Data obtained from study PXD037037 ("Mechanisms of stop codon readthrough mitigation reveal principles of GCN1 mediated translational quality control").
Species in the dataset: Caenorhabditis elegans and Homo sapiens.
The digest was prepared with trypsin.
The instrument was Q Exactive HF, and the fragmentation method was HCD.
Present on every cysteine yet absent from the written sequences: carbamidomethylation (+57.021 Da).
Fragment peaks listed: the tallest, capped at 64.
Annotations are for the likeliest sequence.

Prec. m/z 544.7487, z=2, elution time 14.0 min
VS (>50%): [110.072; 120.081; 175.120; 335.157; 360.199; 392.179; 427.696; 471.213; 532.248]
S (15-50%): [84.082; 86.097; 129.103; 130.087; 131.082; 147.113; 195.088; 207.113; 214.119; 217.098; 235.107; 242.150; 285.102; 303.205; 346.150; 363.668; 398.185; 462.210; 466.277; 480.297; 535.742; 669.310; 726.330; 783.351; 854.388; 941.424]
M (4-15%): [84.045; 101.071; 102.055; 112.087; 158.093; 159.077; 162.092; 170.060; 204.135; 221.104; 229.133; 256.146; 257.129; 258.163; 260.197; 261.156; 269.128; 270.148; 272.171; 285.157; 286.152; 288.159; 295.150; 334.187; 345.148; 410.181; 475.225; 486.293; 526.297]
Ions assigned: y1 +R (175.120), y4 +GAG (360.199), y5 +D (475.225), y6 +G (532.248), y7 +H (669.310), y7^2 (335.157), y8 +G (726.330), y8^2 (363.668), y9 +G (783.351), y9^2 (392.179), y10 +A (854.388), y10^2 (427.696), y11 +S (941.424), y11^2 (471.213), b2 +FS (235.107), y1-NH3 (158.093), y3-NH3 (286.152), y11-H2O^2 (462.210), b2-H2O (217.098), a2 (207.113), precursor-H2O^2 (535.742), int SA-CO (131.082), int SA (159.077), int GH (195.088), imm. H (110.072), imm. R-NH3 (112.087), imm. F (120.081)
Top candidate: FSAGGHGDGAGR
Match probability: 99%
PTMs: none; Elemental formula: C44H65N17O16; Backbone bonds with an ion: 9 of 11; Protein: ATPase inhibitor mai-2, mitochondrial (mai-2, O44441); Protein positions: 18-29; Taxon: Caenorhabditis elegans